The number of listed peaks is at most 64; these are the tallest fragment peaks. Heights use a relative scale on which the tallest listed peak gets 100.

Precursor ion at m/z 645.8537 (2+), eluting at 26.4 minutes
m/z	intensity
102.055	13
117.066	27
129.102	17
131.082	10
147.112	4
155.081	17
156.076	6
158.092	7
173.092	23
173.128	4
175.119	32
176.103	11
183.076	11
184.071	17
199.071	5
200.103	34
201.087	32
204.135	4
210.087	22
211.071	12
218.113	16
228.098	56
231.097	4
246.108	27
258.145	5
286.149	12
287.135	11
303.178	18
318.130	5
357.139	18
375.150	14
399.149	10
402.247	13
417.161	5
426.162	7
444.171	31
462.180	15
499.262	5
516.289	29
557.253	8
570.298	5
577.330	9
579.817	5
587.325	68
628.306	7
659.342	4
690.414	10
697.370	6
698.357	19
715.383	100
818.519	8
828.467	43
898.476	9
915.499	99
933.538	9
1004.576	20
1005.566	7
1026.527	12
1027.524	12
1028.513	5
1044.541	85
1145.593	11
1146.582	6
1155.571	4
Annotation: 131.082 a(1); 158.092 y(1)-NH3; 175.119 y(1); 287.135 b(2); 577.330 y(5); 690.414 y(6); 933.538 y(8); 1004.576 y(9)
Candidate: [Carbamidomethyl]-TQADKLTLTSR, long shot, 35%
Neutral mass: 1289.693 Da

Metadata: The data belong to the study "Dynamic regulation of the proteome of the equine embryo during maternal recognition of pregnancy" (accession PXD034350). This one is from Equus caballus. Recorded for this sample: material: embryo (conceptus). Digest: trypsin. The spectra come from Q Exactive HF, and fragmentation was by HCD.